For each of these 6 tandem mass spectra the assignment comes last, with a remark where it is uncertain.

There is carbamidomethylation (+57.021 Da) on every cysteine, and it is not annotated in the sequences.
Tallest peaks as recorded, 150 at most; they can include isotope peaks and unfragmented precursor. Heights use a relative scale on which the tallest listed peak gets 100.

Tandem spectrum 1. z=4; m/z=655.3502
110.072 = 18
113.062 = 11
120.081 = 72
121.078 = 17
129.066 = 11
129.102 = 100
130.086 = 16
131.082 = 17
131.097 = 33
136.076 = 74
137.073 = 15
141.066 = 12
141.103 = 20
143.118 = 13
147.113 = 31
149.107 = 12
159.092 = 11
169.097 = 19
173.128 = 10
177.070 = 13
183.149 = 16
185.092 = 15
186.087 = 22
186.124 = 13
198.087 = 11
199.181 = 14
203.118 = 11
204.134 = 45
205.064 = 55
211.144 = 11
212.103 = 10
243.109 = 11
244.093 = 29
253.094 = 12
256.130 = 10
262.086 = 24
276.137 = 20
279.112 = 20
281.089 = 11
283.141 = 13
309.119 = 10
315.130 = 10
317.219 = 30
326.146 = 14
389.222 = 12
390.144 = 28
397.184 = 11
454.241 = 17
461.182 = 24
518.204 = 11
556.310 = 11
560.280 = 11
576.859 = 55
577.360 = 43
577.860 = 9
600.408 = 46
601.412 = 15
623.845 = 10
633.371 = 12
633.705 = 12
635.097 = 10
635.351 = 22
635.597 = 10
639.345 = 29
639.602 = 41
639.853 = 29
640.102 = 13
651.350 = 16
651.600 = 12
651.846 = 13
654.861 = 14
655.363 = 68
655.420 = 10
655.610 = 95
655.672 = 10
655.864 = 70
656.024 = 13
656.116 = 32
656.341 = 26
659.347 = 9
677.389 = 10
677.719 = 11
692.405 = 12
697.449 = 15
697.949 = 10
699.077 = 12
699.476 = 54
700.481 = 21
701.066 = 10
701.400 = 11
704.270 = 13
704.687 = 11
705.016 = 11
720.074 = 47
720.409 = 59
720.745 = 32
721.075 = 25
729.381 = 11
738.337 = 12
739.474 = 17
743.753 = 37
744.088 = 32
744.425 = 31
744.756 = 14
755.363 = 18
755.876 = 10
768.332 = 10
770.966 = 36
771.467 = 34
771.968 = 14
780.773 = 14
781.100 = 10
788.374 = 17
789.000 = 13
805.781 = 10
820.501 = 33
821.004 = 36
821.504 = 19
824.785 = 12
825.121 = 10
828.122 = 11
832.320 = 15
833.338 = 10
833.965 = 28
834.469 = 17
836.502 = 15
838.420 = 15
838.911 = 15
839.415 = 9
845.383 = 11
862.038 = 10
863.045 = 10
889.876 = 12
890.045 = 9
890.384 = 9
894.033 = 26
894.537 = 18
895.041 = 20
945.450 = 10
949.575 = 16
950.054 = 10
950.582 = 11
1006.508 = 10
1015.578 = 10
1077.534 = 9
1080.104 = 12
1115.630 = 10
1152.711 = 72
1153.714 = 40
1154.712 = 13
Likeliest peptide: M(ox)GGQAGADQFVM(ox)KIPNNKVGLIIGK [confident, 99%]
Bonds covered: 17 of 24
Fragment annotation:
y1-H2O	129.102
imm. F	120.081
y11	1152.711
y20(3+) M+1	720.409
b2	205.064
y11(2+)	576.859
y7	699.476
y20(3+)	720.074
y6	600.408
y2	204.134
y11(2+) M+1	577.360
precursor-CH4SO(4+) M+1	639.602
y11 M+1	1153.714
y21(3+)	743.753
y14(2+)	770.966
y15(2+) M+1	821.004
y14(2+) M+1	771.467
y15(2+)	820.501
y21(3+) M+1	744.088
y20(3+) M+2	720.745
y21(3+) M+2	744.425
y1	147.113
y3	317.219
precursor-CH4SO(4+) M+2	639.853
precursor-CH4SO(4+)	639.345
int. DQ	244.093
b4	390.144
y16(2+)	894.033
y20(3+) M+3	721.075
b3	262.086
b5	461.182
int. GQ	186.087
y7 M+1	700.481
int. QF	276.137
y16(2+) M+2	895.041
y15(2+) M+2	821.504
y16(2+) M+1	894.537
int. PNNK	454.241
int. IP-CO	183.149
y1-NH3	130.086
y6 M+1	601.412
y13(2+)	697.449
b9	832.320
y21(3+) M+3	744.756
y14(2+) M+2	771.968
b4-CH4SO	326.146
y2-H2O	186.124
b8	704.270
a2	177.070
precursor-CH4SO(4+) M+3	640.102
y11 M+2	1154.712
b2-CH4SO	141.066
int. M(ox)KI	389.222
int. AG	129.066
y18(3+) M+1	677.719
b3-CH4SO	198.087
y19(3+) M+1	701.400
int. IP	211.144
int. GGQ	243.109
b5-CH4SO	397.184
b6	518.204
int. ADQ	315.130
y16-CH4SO(2+)	862.038
b9-CH4SO	768.332
int. PN	212.103
y18(2+)	1015.578
y18(3+)	677.389
y13(2+) M+1	697.949
y19(3+)	701.066
y11(2+) M+2	577.860

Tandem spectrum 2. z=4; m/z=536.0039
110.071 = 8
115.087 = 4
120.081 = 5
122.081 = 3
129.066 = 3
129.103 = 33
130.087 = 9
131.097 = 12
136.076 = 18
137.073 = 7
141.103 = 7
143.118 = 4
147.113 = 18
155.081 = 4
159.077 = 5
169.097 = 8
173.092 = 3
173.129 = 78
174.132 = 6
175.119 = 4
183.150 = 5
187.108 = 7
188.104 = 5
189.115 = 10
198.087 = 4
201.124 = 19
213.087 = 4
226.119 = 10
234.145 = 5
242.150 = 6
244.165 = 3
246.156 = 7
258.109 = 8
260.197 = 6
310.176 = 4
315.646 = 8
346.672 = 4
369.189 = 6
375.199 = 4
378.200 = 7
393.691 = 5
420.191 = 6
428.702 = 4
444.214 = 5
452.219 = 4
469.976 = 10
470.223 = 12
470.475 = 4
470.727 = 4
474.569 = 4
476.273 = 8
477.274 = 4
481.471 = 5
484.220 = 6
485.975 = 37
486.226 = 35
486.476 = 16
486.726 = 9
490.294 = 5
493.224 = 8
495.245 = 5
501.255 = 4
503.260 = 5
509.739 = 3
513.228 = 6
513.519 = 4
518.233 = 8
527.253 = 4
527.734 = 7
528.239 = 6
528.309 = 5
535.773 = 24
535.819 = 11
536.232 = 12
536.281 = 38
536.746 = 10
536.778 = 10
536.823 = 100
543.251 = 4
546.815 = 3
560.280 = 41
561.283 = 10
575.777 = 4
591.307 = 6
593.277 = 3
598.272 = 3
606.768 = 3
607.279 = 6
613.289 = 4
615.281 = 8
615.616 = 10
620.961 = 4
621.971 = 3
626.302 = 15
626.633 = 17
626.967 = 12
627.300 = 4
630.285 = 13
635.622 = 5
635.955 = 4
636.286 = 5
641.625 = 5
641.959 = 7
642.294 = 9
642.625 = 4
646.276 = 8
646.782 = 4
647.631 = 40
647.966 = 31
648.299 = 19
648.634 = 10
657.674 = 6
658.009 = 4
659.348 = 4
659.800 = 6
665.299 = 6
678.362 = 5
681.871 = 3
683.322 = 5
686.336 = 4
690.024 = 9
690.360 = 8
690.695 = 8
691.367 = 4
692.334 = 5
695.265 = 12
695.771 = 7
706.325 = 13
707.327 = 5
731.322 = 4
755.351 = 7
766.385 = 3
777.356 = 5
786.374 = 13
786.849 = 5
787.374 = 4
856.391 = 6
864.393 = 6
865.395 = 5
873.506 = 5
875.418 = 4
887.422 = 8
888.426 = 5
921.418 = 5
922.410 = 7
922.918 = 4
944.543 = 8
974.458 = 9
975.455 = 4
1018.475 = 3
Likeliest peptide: SLPDRPPEM(ox)QSTGVHDGSSK [confident, 99%]
Bonds covered: 11 of 19
Fragment annotation:
a2	173.129
y18(3+)	647.631
y18(4+)	485.975
y18(4+) M+1	486.226
y1-H2O	129.103
y18(3+) M+1	647.966
y18(3+) M+2	648.299
b2	201.124
y1	147.113
y18(4+) M+2	486.476
y8	786.374
y6	630.285
y17(3+) M+1	615.616
y18(3+) M+3	648.634
y10	974.458
y18(4+) M+3	486.726
y1-NH3	130.087
y5	493.224
y17(3+)	615.281
y6(2+)	315.646
y9	887.422
imm. H	110.071
y4	378.200
y17(2+)	922.410
a2 M+1	174.132
int. PDR	369.189
y16-NH3(2+)	856.391
y9 M+1	888.426
int. PDRPPE	692.334
y9(2+)	444.214
y15(2+)	786.849
y2	234.145
y8(2+)	393.691
b8-NH3	875.418
y8 M+1	787.374
y11-NH3(2+)	543.251
y10 M+1	975.455
y17(2+) M+1	922.918
y19-H2O(2+)	1018.475

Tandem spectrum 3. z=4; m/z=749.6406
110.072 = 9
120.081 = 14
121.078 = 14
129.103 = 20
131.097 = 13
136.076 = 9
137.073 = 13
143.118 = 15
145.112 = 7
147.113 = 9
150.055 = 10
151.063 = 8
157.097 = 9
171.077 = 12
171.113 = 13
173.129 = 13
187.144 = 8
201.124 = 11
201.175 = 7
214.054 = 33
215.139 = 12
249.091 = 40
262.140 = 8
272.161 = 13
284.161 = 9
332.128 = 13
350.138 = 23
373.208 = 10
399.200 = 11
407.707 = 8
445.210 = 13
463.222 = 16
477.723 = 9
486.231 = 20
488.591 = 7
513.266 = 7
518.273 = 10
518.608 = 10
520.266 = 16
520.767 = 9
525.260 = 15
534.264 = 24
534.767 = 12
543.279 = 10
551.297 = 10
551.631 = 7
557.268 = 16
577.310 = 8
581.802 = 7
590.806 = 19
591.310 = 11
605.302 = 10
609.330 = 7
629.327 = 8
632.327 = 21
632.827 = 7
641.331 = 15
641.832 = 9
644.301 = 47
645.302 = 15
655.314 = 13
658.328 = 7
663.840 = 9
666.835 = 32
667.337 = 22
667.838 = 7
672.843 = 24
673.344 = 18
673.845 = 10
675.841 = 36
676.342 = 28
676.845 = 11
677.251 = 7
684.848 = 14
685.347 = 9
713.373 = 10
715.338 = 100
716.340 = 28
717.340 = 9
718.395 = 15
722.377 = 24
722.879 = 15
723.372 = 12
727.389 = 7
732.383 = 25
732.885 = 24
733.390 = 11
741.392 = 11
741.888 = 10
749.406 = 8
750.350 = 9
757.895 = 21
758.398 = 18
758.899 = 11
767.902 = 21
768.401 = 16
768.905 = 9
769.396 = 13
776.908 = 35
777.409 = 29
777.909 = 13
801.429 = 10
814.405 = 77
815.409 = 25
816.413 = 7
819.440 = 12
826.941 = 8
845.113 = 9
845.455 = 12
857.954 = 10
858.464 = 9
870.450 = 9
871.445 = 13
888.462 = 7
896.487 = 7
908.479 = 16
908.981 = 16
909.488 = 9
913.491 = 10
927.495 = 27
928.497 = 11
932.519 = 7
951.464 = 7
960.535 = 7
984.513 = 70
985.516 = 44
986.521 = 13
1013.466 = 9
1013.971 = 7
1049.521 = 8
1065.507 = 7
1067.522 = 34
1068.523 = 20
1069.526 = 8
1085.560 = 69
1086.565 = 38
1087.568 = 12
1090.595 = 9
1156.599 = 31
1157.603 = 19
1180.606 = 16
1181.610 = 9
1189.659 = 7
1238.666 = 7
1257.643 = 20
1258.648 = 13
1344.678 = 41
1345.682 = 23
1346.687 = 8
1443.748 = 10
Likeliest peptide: TM(ox)TLPAHEGLITSLAVSTATGLVASASHDK [confident, 99%]
Bonds covered: 24 of 29
Protein match: Transcriptional corepressor LEUNIG (LUG, Q9FUY2)
Fragment annotation:
y7	715.338
y8	814.405
y10	984.513
y11	1085.560
y6	644.301
y10 M+1	985.516
y14	1344.678
b2	249.091
y11 M+1	1086.565
b13-H2O(2+)	675.841
b15(2+)	776.908
b10	1067.522
y12	1156.599
b15(2+) M+1	777.409
y7 M+1	716.340
b13-H2O(2+) M+1	676.342
y9	927.495
y8 M+1	815.409
b14-H2O(2+)	732.383
b14-H2O(2+) M+1	732.885
b10(2+)	534.264
y15(2+)	722.377
y14(2+)	672.843
b3	350.138
y14 M+1	1345.682
b12-H2O(2+)	632.327
y16(2+)	757.895
b15-H2O(2+)	767.902
y13	1257.643
y1-H2O	129.103
b10 M+1	1068.523
y4	486.231
y12 M+1	1157.603
b11(2+)	590.806
y14(2+) M+1	673.344
y16(2+) M+1	758.398
b15-H2O(2+) M+1	768.401
b11	1180.606
y5	557.268
y19(2+)	908.479
y19(2+) M+1	908.981
b4	463.222
y6 M+1	645.302
y15(2+) M+1	722.879
b10-H2O(2+)	525.260
b12(2+)	641.331
int. GL-CO	143.118
b13(2+)	684.848
y10 M+2	986.521
int. SL-CO	173.129
y13 M+1	1258.648
b15(2+) M+2	777.909
b15-H2O(2+) M+3	769.396
b3-H2O	332.128
int. SLA	272.161
int. GL	171.113
b4-H2O	445.210
y15(2+) M+2	723.372
b10(2+) M+1	534.767
y11 M+2	1087.568
int. TL	215.139
y26(3+) M+1	845.455
b11(2+) M+1	591.310
b14(2+)	741.392
int. SL	201.124
y16(2+) M+2	758.899
b14-H2O(2+) M+2	733.390
y9 M+1	928.497
b13-H2O(2+) M+2	676.845
y3	399.200
y18(2+)	857.954
y11(2+)	543.279
y14(2+) M+2	673.845
int. PAHEGL	605.302
int. TSLA	373.208
y15	1443.748
b14(2+) M+1	741.888
y15-H2O(2+)	713.373
y19(2+) M+2	909.488
b15-H2O(2+) M+2	768.905
y7 M+2	717.340
b9(2+)	477.723
y26(3+)	845.113
b11 M+1	1181.610
b13(2+) M+1	685.347
y18(2+) M+1	858.464
y1	147.113
imm. H	110.072
y14-H2O(2+)	663.840
b12(2+) M+1	641.832
int. TL-CO	187.144
y14 M+2	1346.687
y13(2+)	629.327
y2	262.140
y8(2+)	407.707
b10 M+2	1069.526
b12-H2O(2+) M+1	632.827
b11-H2O(2+)	581.802
y8 M+2	816.413

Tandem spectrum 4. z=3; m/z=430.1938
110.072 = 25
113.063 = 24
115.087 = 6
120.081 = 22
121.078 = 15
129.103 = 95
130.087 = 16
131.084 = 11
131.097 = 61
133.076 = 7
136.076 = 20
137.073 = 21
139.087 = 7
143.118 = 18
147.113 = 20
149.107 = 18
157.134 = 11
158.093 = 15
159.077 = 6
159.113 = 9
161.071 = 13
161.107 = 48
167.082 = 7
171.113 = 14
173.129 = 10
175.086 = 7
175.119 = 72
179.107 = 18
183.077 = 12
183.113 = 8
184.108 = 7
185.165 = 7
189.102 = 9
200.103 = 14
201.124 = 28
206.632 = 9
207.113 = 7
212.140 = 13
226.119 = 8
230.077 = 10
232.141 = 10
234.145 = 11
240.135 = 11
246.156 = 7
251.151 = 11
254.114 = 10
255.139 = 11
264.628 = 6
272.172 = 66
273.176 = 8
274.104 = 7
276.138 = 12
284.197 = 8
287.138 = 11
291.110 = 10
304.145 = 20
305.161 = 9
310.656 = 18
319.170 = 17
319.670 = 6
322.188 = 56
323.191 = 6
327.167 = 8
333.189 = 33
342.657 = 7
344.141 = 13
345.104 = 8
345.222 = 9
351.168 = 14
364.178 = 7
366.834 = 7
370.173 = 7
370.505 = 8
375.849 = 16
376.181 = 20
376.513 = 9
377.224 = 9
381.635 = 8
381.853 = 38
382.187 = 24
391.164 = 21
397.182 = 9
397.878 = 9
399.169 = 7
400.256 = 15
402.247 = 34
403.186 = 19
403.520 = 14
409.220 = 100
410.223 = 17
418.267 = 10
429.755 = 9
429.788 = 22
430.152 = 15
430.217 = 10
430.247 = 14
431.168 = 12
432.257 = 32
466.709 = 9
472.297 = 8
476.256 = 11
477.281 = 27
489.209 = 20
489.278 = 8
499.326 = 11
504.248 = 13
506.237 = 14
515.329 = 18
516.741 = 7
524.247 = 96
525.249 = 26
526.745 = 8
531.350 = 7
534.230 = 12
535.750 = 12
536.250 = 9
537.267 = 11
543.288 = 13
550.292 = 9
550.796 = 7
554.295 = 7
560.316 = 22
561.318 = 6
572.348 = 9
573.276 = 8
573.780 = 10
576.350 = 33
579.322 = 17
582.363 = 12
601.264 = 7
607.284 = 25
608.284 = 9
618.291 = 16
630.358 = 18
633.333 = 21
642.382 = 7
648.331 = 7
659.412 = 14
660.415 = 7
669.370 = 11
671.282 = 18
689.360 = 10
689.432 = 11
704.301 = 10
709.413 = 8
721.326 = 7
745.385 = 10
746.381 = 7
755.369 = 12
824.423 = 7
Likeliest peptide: M(ox)KDINM(ox)DSFR [confident, 99%]
Bonds covered: 8 of 9
Protein match: Beta-glucosidase 26, peroxisomal (BGLU26, O64883)
Fragment annotation:
y3	409.220
y4	524.247
y1	175.119
y2	322.188
y4 M+1	525.249
y5-CH4SO	607.284
imm. F	120.081
b3	391.164
y5	671.282
y3 M+1	410.223
b5	618.291
y1-NH3	158.093
y4-H2O	506.237
b4	504.248
b2-CH4SO	212.140
b2	276.138
a4	476.256
y4-NH3(2+)	254.114
y5-CH4SO M+1	608.284
y2-NH3	305.161
b3-CH4SO	327.167
b5-NH3	601.264
y6-CH4SO	721.326
b5-CH4SO	554.295
y2 M+1	323.191

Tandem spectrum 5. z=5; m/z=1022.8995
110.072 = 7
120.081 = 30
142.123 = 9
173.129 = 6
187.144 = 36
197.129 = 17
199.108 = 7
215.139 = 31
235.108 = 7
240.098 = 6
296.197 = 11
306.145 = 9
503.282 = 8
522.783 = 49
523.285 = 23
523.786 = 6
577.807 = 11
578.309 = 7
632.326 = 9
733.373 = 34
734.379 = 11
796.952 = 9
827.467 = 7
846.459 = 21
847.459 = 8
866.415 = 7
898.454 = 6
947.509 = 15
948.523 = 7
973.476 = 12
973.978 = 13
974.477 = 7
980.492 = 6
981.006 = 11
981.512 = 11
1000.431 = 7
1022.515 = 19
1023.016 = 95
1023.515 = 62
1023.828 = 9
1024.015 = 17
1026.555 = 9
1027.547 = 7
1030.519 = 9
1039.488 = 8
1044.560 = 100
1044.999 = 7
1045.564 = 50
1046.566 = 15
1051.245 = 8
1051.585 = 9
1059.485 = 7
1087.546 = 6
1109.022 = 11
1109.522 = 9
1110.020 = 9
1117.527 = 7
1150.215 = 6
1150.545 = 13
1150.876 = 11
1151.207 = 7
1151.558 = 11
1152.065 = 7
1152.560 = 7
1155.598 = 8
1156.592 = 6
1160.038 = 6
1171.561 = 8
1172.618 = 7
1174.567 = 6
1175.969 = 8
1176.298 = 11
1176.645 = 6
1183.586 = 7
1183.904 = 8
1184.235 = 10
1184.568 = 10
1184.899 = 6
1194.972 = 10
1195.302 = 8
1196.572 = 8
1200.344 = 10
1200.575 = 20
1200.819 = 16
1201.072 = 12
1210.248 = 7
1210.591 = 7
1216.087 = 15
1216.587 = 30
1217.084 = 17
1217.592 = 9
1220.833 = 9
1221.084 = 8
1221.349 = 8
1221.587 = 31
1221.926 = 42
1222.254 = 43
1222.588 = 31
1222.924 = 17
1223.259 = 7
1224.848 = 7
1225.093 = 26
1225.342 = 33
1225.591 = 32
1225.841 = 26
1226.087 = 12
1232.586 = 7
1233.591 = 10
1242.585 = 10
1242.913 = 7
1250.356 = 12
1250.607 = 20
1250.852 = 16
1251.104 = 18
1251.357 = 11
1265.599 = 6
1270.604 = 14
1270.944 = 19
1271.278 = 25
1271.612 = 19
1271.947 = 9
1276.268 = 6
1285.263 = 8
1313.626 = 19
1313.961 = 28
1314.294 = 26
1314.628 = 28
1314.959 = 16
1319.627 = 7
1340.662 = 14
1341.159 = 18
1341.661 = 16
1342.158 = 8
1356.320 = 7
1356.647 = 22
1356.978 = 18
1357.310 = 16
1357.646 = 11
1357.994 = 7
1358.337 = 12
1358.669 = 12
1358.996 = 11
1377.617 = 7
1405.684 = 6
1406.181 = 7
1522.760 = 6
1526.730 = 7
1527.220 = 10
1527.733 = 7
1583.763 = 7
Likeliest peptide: no confident match

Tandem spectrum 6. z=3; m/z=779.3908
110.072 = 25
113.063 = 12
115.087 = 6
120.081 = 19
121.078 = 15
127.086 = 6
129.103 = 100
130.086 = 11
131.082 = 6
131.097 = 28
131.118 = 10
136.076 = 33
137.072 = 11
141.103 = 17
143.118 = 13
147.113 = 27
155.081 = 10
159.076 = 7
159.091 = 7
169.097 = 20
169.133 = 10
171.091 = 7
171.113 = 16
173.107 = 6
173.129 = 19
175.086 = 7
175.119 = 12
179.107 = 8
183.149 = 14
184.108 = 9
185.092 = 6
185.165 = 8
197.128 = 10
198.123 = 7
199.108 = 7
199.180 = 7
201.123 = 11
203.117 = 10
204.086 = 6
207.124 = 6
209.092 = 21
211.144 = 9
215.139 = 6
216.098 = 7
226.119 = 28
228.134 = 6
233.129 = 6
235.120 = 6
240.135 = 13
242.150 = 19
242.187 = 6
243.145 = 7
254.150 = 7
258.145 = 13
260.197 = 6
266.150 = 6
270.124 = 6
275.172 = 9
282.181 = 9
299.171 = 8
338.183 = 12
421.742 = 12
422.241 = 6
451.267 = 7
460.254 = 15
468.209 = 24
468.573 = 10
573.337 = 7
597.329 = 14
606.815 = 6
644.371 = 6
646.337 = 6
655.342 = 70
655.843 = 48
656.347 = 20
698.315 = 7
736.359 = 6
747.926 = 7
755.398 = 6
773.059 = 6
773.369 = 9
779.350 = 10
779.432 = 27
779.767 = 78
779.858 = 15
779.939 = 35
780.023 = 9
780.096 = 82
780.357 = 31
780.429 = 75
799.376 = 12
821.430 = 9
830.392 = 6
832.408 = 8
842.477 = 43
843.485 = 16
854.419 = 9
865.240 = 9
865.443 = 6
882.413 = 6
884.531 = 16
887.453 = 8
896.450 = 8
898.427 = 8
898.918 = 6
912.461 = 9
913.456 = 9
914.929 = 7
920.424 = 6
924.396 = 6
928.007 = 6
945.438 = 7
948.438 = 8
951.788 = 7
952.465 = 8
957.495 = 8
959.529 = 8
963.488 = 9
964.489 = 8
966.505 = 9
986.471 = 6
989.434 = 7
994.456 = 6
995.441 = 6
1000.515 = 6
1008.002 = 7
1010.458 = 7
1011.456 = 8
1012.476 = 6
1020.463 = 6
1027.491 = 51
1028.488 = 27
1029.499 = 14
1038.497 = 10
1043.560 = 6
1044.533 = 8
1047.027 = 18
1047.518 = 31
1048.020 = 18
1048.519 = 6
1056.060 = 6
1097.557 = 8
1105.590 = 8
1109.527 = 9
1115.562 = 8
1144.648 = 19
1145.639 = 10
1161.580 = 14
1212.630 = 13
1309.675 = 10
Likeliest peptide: SLHISM(ox)NLDPPASDPTALPSTR [confident, 99%]
Bonds covered: 15 of 21
Fragment annotation:
y13(2+)	655.342
b9	1027.491
y13(2+) M+1	655.843
y8	842.477
b9 M+1	1028.488
imm. H	110.072
int. PPASD	468.209
y13(2+) M+2	656.347
a2	173.129
y8 M+1	843.485
y4	460.254
b9 M+2	1029.499
y12	1212.630
y8(2+)	421.742
y1	175.119
b3	338.183
b7	799.376
b2	201.123
y13	1309.675
b8	912.461
int. ALP	282.181
b9-CH4SO	963.488
b8 M+1	913.456
y9	957.495
b9-CH4SO M+1	964.489
b9-NH3 M+1	1011.456
y10	1044.533
y11-H2O	1097.557
y11	1115.562
b9-NH3	1010.458
b4	451.267
y5	573.337
y8(2+) M+1	422.241
int. PPA	266.150
b17(2+)	882.413
b9-NH3 M+2	1012.476
y6	644.371
y13-H2O(2+)	646.337
y12(2+)	606.815

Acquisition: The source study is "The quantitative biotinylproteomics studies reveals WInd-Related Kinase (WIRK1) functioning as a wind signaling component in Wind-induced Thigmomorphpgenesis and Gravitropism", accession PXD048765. The specimen is from Arabidopsis thaliana. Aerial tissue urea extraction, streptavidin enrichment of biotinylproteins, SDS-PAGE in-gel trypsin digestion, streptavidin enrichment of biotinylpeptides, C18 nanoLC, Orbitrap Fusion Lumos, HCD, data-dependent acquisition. Acquisition was done on Orbitrap Fusion Lumos.